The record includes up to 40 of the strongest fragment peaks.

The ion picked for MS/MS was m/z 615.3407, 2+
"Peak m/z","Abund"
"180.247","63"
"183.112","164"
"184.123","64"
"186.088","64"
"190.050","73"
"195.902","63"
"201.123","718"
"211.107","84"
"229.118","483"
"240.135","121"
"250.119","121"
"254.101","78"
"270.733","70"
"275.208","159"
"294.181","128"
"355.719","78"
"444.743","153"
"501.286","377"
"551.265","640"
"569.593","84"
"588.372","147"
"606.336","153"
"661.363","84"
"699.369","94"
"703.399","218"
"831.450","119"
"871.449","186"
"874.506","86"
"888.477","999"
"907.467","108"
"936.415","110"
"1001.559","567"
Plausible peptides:
1. EVIGQDEAIKK (prob. 0.99)
Calculated monoisotopic mass: 1228.6663 Da; Precursor error: +0.4 ppm; Matched intensity: 66%; Backbone bonds with an ion: 6 of 10; Protein: ATP-dependent Clp protease, ATP-binding subunit ClpC (clpC, Q8KFX9); Location: 531-541; Neutral mass: 1228.667 Da
Identified fragments: 275.208 = y2; 588.372 = y5; 703.399 = y6; 831.450 = y7; 888.477 = y8; 444.743 = y8 2+; 1001.559 = y9; 501.286 = y9 2+; 229.118 = b2; 871.449 = y8-NH3; 211.107 = b2-H2O; 201.123 = a2; 606.336 = parent-H2O 2+; 186.088 = int. GQ

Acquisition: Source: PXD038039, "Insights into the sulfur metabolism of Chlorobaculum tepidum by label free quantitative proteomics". Species of origin: Chlorobaculum tepidum TLS. Experimental condition: material: whole cell lysate; time: 20 hours post incubation. The protein sample was treated with trypsin for digestion. Fragmentation = HCD.